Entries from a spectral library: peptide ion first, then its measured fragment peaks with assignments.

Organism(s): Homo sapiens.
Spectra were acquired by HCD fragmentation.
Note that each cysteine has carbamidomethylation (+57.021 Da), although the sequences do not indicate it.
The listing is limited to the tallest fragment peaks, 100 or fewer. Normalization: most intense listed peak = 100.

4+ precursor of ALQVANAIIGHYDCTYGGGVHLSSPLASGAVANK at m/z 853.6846
129.102	28 <y1-H2O>
130.086	12 <y1-NH3>
136.076	15 <imm(Y)>
147.113	23 <y1>
157.134	100 <a2>
183.113	16
183.287	10
185.092	8 <internal-SP>
185.129	46 <b2>
186.087	23 <internal-AN>
200.139	34 <internal-QV-CO>
226.118	8
228.134	53 <internal-QV>
242.150	28 <internal-LQ>
251.151	19 <internal-HL>
257.125	24 <internal-ANA>
261.156	38 <y2>
285.156	8 <internal-VAN>
298.176	13 <internal-SPL>
299.172	22 <internal-QVA>
313.188	87 <b3>
315.167	17 <y3-NH3>
332.193	38 <y3>
341.219	14 <internal-LQV>
353.182	9
356.193	15 <internal-VANA>
366.179	17
370.210	28 <internal-ANAI>
412.257	22 <b4>
412.294	12
415.255	56
416.197	16
431.263	20 <y4>
440.288	17
453.211	9
465.773	12
467.227	17
468.531	9
469.279	13
559.321	17 <y6>
580.312	12 <b6-NH3>
612.262	8
613.854	8
646.357	20 <y7>
654.380	33
676.376	16 <y14^2+>
682.424	8
706.170	8
707.390	9
709.303	9
717.393	15 <y8>
728.187	9
729.286	9
730.384	9
730.499	9
749.436	9
755.383	11
803.409	8
809.943	9
821.403	10
822.935	17
831.441	26
840.406	16
856.572	14
858.388	9
877.433	11
906.434	9
915.455	9 <y27^3+>
924.902	8
927.522	42 <y10>
928.543	15
951.519	16
977.828	10
983.625	8
1000.833	17 <y30^3+>
1015.574	16
1022.538	9
1034.530	18
1065.496	9
1070.870	17
1081.029	14 <y22^2+>
1101.593	38 <y12>
1102.611	19
1103.740	11
1143.054	13
1162.568	14 <y23^2+>
1186.563	9
1214.696	25 <y13>
1231.096	16 <y24^2+>
1250.602	14 <y25-H2O^2+>
1259.597	33 <y25^2+>
1316.150	13 <y26^2+>
1316.655	27 <y26^2+ 13C>
1321.652	9
1334.734	9
1351.754	26 <y14>
1373.693	11
1811.031	9
1865.389	12
1899.974	8
ID confidence: 99%

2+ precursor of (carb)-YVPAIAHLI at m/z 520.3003
120.081	1
129.102	3
132.102	1 <y1>
136.076	30 <imm(Y)>
141.102	9 <internal-PA-CO>
147.113	2
162.103	2
169.097	15 <internal-PA>
175.119	2
179.082	100 <a1>
181.108	2 <internal-AH-CO>
185.128	1 <internal-AI>
190.097	3
192.076	2
206.432	1
207.076	70 <b1>
209.103	14 <internal-AH>
223.155	6 <internal-HL-CO>
231.644	5
235.144	5
240.134	1
245.186	6 <y2>
245.642	14
251.150	14 <internal-HL>
258.145	2
263.139	1
281.051	3
282.051	5
282.181	9 <internal-PAI>
299.062	2
302.184	7
306.145	4 <b2>
311.189	5
322.187	21 <internal-IAH>
325.223	3
340.198	1
344.171	1
350.182	2
353.218	13 <internal-PAIA>
365.229	3
367.731	18 <y7^2+>
371.188	2
374.218	1
377.193	2
382.245	26 <y3>
393.225	6 <internal-AIAH>
418.245	1
421.221	4
435.271	5 <y4-H2O>
445.257	1
453.281	11 <y4>
462.282	30
466.303	1
472.266	2
478.312	3
490.277	47 <internal-PAIAH>
506.307	7
534.303	1
548.354	1
566.366	8 <y5>
575.366	10
589.345	2
601.367	1
603.361	20 <internal-PAIAHL>
621.373	3
637.403	13 <y6>
643.317	2
688.453	1
702.429	1
716.449	2
734.456	24 <y7>
748.438	1
795.415	1 <b7>
833.531	1 <y8>
836.378	1
838.400	1
ID confidence: 99%

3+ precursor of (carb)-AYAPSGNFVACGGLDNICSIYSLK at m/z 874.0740
120.919	3
121.586	3
129.102	9 <y1-H2O>
133.043	3 <imm(C(cam))>
136.076	100 <imm(Y)>
144.379	3
147.113	8 <y1>
152.906	3
159.040	4
161.776	3
175.119	6
196.769	5
202.320	3
207.112	8 <internal-YA-CO>
213.086	12
228.133	4 <internal-NI>
230.077	5 <internal-DN>
235.107	6 <internal-YA>
236.542	3
242.733	3
247.237	3
259.103	3 <internal-SGN>
260.106	7 <b2-H2O>
260.196	6 <y2>
267.073	3
269.087	6
275.081	6 <internal-CGG>
278.113	84 <b2>
281.390	3
285.084	6
289.119	3
291.166	6
300.532	3
301.130	3
311.135	3
312.093	5
326.171	7
326.546	4
330.104	11
333.158	5
337.167	3
343.160	12 <internal-LDN>
347.228	15 <y3>
347.246	4
349.150	19 <b3>
356.156	19 <internal-PSGN>
357.175	12
361.152	7 <internal-ICS>
405.254	6
446.165	3
458.204	6
470.261	5
475.229	8
486.197	10
501.206	7
503.222	21 <internal-PSGNF>
510.291	19 <y4>
517.329	4
524.218	4 <internal-CSIY>
557.234	3
557.273	6
572.251	3 <b6-H2O>
574.226	4
574.298	5
583.254	3
602.293	10 <internal-PSGNFV>
623.378	7 <y5>
657.310	4
668.351	5
673.332	10
710.411	10 <y6>
730.779	4
786.772	4
830.504	8
856.479	4
857.484	11
870.437	21 <y7>
956.967	4
966.427	3
983.022	4
983.532	8 <y8>
1089.073	7
1097.579	6 <y9>
1105.620	4
1136.556	7 <y21^2+>
1157.623	8
1175.521	4
1212.592	13 <y10>
1243.598	5
1263.379	4
1290.205	6
1309.693	4
1332.193	4
1408.772	4
1439.730	7 <y13>
1440.589	4
1587.579	3
1600.784	5
1670.787	13 <y15>
1671.812	8
ID confidence: 99%

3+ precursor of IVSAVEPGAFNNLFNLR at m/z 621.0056
120.081	100 <imm(F)>
129.103	28
136.077	3
147.113	3
155.082	9 <internal-PG>
159.077	10 <internal-SA>
175.120	26 <y1>
185.165	72 <a2>
201.124	11 <internal-VE-CO>
210.124	5
212.104	17
213.088	9
213.124	7
213.160	43 <b2>
217.138	18
226.120	15 <internal-PGA>
229.096	3 <internal-NN>
229.119	16 <internal-VE>
240.134	7 <internal-VSA-H2O>
242.187	7
243.135	5
245.132	42
249.124	6
258.146	23 <internal-VSA>
262.119	8 <internal-FN>
277.118	5
279.171	11
282.182	6 <b3-H2O>
288.204	10 <y2>
300.192	6 <b3>
309.156	6
322.186	5
337.151	10
339.204	3
344.201	44
345.194	6
353.219	10 <b4-H2O>
357.214	5 <internal-VSAV>
369.176	9
371.230	12 <b4>
387.188	15 <internal-SAVE>
402.252	21
419.241	79
419.298	3
424.183	12
429.291	5
436.256	5
442.304	5 <a5>
451.252	6
453.284	12
457.285	5
470.298	7 <b5>
484.218	5
486.258	5
487.232	8 <internal-PGAFN>
500.274	7
530.274	7
539.220	5
548.285	38
549.316	99 <y4>
571.252	5
581.334	5 <b6-H2O>
584.250	6
599.348	9 <b6>
601.268	12
612.303	5
623.323	18 <y11-NH3^2+>
631.838	48 <y11^2+>
661.370	31
662.398	35 <y5>
665.365	18
691.359	8
714.358	6
718.323	3
751.296	6
753.419	5 <b8>
759.413	8 <y6-NH3>
768.430	8
776.409	53
795.411	5
812.434	22
824.449	10 <b9>
873.462	14 <y7-NH3>
887.429	7
890.485	38 <y7>
901.475	12
905.441	33
942.470	3
959.497	9
962.393	10
1020.533	10 <y8-NH3>
1037.557	21 <y8>
1052.510	11
1148.593	5 <y10-NH3>
1165.616	10 <y10>
1199.598	6 <b12>
1200.577	3
1203.568	14
1245.643	12 <y11-NH3>
1262.670	29 <y11>
ID confidence: 99%

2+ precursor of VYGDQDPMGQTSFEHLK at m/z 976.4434
127.050	4
129.102	10 <y1-H2O>
136.075	49 <imm(Y)>
147.113	8 <y1>
173.056	7 <internal-GD>
175.119	17
181.061	4
187.071	4
201.106	8 <internal-PM-CO>
213.086	4 <internal-DP>
214.119	4
216.098	4 <internal-DQ-CO>
217.081	5
221.092	5 <internal-YG>
223.155	4 <internal-HL-CO>
229.101	8 <internal-PM>
229.118	4
235.144	54 <a2>
242.150	4
244.092	24 <internal-DQ>
244.166	5
245.076	5
251.150	13 <internal-HL>
260.197	7 <y2>
262.139	4
263.139	27 <b2>
284.088	4
286.122	5 <internal-PMG>
286.139	4
301.114	11 <internal-GDQ>
313.188	5
316.113	6
320.160	8 <b3>
336.118	19 <internal-YGD>
343.162	5
353.145	10
358.161	5
359.119	11 <internal-DQD>
371.192	4
380.192	4 <internal-EHL>
381.104	8
397.255	25 <y3>
398.130	5
399.115	8
414.179	11 <internal-FEH>
416.140	26 <internal-GDQD>
435.186	11 <b4>
445.230	7
452.213	9
464.177	6 <internal-YGDQ>
501.208	5 <internal-SFEH>
515.246	5
526.297	10 <y4>
529.209	4
532.262	8
533.255	7
561.194	4
563.246	5 <b5>
571.322	4
579.203	21
602.258	5 <internal-PMGQTS>
633.256	4
637.813	13 <y11^2+>
673.365	8 <y5>
678.270	9 <b6>
715.347	7
730.324	4
759.351	8 <y13^2+>
760.398	18 <y6>
787.340	8
861.444	21 <y7>
878.370	11
900.428	5
912.496	6
926.914	5 <y16^2+>
958.466	6
959.457	8
960.276	4
968.558	8
987.444	8
989.520	8
993.412	4
1015.430	22
1028.520	5 <y9-H2O>
1029.510	5
1031.466	4
1046.525	37 <y9>
1100.529	5
1128.514	14
1130.472	4
1146.543	5
1177.566	15 <y10>
1243.559	6
1256.612	8 <y11-H2O>
1274.618	100 <y11>
1275.496	4
1389.646	17 <y12>
1402.768	4
1500.708	5
1689.743	10 <y15>
ID confidence: 99%

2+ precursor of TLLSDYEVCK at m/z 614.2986
120.081	2
129.102	6 <y1-H2O>
130.086	2 <y1-NH3>
133.043	2 <imm(C(cam))>
136.076	7 <imm(Y)>
142.122	2
143.118	5
147.113	5 <y1>
164.118	2
167.093	3
173.128	3 <internal-LS-CO>
175.119	2
185.092	2
185.165	1
187.144	100 <a2>
195.088	6
199.180	4 <internal-LL-CO>
201.123	4 <internal-LS>
209.140	8
215.139	35 <b2>
227.175	1 <internal-LL>
228.134	1
229.155	7
237.135	13
244.166	4
251.102	2 <internal-DY-CO>
254.114	8
260.106	3 <internal-VC>
260.197	3
262.085	2
266.125	7
272.124	5
276.145	2
279.098	2 <internal-DY>
289.133	4 <y2-H2O>
290.117	2 <y2-NH3>
293.113	5 <internal-YE>
293.161	2
294.156	7
298.140	2 <internal-LSD-H2O>
299.136	2
307.143	34 <y2>
316.151	3 <internal-LSD>
320.172	2
326.153	1
328.223	2 <b3>
330.181	2
337.198	2
338.183	3
339.201	3
349.117	1
354.148	4
357.213	4
365.194	5
366.129	3 <internal-SDY>
367.197	3
368.173	2
377.193	1
385.197	6
392.181	3 <internal-YEV>
395.204	4
406.212	15 <y3>
408.140	5 <internal-DYE>
412.255	3
413.193	6
448.230	8
451.220	2
457.219	1
466.241	5
467.178	2
468.237	2
477.162	2
479.215	2 <internal-LSDY>
484.266	3
485.251	1
486.246	20
495.172	11 <internal-SDYE>
496.230	7
512.262	6
514.241	25
517.245	2 <y4-H2O>
524.261	2
535.256	7 <y4>
541.290	3
550.280	1
552.211	1 <internal-YEVC>
566.247	1
567.304	4
568.290	2
569.284	3
585.315	18
594.243	4
595.299	11
608.255	5
689.314	1
698.318	9 <y5>
813.345	7 <y6>
882.372	2 <y7-H2O>
900.377	21 <y7>
1013.461	18 <y8>
ID confidence: 99%